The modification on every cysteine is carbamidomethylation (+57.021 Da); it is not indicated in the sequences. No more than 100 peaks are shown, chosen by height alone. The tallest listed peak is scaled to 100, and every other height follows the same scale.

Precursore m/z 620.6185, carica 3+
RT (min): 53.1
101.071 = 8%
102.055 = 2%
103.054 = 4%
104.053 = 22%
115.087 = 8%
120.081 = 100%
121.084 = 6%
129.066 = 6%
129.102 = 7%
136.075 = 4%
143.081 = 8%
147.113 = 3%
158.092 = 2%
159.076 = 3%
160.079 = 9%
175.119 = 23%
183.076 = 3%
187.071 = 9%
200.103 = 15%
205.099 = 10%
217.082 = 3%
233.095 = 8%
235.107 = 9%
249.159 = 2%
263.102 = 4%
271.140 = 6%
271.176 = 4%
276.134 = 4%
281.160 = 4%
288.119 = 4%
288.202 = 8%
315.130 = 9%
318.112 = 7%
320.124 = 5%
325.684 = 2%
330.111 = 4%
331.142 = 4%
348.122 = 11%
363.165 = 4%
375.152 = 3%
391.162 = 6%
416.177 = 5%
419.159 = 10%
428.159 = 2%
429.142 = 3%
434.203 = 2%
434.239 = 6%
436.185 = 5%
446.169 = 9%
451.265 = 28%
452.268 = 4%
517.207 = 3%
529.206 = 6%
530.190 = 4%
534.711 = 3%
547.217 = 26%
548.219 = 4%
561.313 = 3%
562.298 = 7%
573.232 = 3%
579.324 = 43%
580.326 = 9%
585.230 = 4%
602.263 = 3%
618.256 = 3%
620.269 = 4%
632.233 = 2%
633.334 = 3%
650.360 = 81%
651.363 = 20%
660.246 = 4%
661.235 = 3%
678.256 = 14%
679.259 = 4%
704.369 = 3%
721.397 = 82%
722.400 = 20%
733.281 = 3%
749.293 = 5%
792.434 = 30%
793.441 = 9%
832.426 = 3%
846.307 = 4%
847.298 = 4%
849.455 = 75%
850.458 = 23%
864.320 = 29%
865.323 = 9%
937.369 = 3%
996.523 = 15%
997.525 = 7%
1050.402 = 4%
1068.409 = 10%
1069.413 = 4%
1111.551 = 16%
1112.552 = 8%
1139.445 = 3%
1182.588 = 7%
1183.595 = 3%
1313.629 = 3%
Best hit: MTDAQMADFGAAAQYLR
Confidence in the match: 0.99
Modifications: none | Mass error: -0.3 ppm | Matched intensity: 93% | Source protein: Myosin-6 (MYH6, P13533) | Species: Homo sapiens | Neutral mass: 1858.834 Da
Annotated peaks:
120.081 → imm. F
721.397 → y6
650.360 → y5
849.455 → y8
579.324 → y4
792.434 → y7
864.320 → b8
451.265 → y3
547.217 → b5
850.458 → y8 isotope
175.119 → y1
104.053 → imm. M
651.363 → y5 isotope
722.400 → y6 isotope
1111.551 → y10
200.103 → internal AQ
996.523 → y9
678.256 → b6
348.122 → b3
419.159 → b4
205.099 → a2
1068.409 → b10
235.107 → internal DF-CO
446.169 → internal DAQM
187.071 → internal DA
865.323 → b8 isotope
793.441 → y7 isotope
315.130 → internal DAQ
580.326 → y4 isotope
288.202 → y2
101.071 → imm. Q
1112.552 → y10 isotope
233.095 → b2
143.081 → internal AA
115.087 → internal AA-CO
562.298 → y4-NH3
1182.588 → y11
997.525 → y9 isotope
318.112 → internal MAD
129.066 → internal GA
391.162 → a4
121.084 → imm. F isotope
529.206 → b5-H2O
434.239 → y3-NH3
271.140 → internal AAQ
749.293 → b7
320.124 → a3
416.177 → internal TDAQ
452.268 → y3 isotope
548.219 → b5 isotope
136.075 → imm. Y
1069.413 → b10 isotope
846.307 → b8-H2O
276.134 → internal FGA
363.165 → internal AQY
660.246 → b6-H2O
1050.402 → b10-H2O
330.111 → b3-H2O
331.142 → internal AQM
288.119 → internal TDA
271.176 → y2-NH3
263.102 → internal DF
530.190 → b5-NH3
847.298 → b8-NH3
679.259 → b6 isotope
217.082 → internal TD
561.313 → y4-H2O
633.334 → y5-NH3
1183.595 → y11 isotope
1313.629 → y12
661.235 → b6-NH3
832.426 → y8-NH3
159.076 → internal DA-CO
704.369 → y6-NH3
1139.445 → b11
434.203 → internal AAQY
325.684 → y5^2+
158.092 → y1-NH3

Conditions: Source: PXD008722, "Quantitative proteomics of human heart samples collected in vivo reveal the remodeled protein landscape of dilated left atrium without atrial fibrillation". Biological source: Homo sapiens. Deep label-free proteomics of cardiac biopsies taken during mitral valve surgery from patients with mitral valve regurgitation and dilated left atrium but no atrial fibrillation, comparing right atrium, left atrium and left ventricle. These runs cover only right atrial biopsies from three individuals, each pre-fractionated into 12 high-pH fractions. Sample details: material: right atrium biopsy; clinical group: mitral valve regurgitation; fraction: 10. Peptides were generated by digestion with trypsin. Acquisition: HCD on Q Exactive.